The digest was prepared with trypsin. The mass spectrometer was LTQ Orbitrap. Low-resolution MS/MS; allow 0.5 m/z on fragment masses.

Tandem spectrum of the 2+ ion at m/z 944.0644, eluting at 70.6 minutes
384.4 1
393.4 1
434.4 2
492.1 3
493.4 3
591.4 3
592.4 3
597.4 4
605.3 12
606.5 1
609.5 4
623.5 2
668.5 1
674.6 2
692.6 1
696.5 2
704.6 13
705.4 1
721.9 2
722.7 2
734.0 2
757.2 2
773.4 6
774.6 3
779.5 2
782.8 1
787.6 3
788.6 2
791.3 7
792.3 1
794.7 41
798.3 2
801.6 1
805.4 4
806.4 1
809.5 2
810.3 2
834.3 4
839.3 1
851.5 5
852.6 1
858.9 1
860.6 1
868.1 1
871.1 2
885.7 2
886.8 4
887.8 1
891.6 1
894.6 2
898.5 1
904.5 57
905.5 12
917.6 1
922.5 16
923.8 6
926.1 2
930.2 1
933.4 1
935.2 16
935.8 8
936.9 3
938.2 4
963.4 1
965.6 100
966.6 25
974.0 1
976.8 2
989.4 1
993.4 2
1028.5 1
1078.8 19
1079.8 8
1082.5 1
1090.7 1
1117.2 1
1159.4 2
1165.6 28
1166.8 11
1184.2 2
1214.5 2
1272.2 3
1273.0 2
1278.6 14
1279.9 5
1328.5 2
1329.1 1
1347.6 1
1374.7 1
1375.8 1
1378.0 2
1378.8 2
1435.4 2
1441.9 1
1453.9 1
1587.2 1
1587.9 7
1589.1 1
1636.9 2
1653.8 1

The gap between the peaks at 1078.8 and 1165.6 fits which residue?
The difference is 86.8, which corresponds to serine (S), residue mass 87.0.

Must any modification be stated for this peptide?
Modifications to report: none.

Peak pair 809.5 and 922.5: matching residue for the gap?
The spacing of 113.0 matches leucine or isoleucine (L/I), whose residue mass is 113.1.

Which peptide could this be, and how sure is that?
VSIPLVLSLPATVYSLSK
Posterior probability: 0.99
Next best: none found

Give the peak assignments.
434.4 -> y4 | 492.1 -> b5-H2O | 591.4 -> b6-H2O | 597.4 -> y5 | 609.5 -> b6 | 704.6 -> b7-H2O | 705.4 -> b7-H2O 13C | 791.3 -> b8-H2O | 792.3 -> b8-H2O 13C | 794.7 -> y15^2 | 809.5 -> b8 | 904.5 -> b9-H2O | 905.5 -> b9-H2O 13C | 922.5 -> b9 | 935.2 -> precursor-H2O^2 | 965.6 -> y9 | 966.6 -> y9 13C | 1078.8 -> y10 | 1079.8 -> y10 13C | 1165.6 -> y11 | 1166.8 -> y11 13C | 1278.6 -> y12 | 1587.9 -> y15 | 1589.1 -> y15 13C

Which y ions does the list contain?
y4, y5, y9, y10, y11, y12 and y15.

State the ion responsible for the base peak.
The peak at m/z 965.6 is the ion y9, which here means the last 9 residues (PATVYSLSK), charge 1+.

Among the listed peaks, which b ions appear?
b6, b8 and b9.

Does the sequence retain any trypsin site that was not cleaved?
The peptide contains none.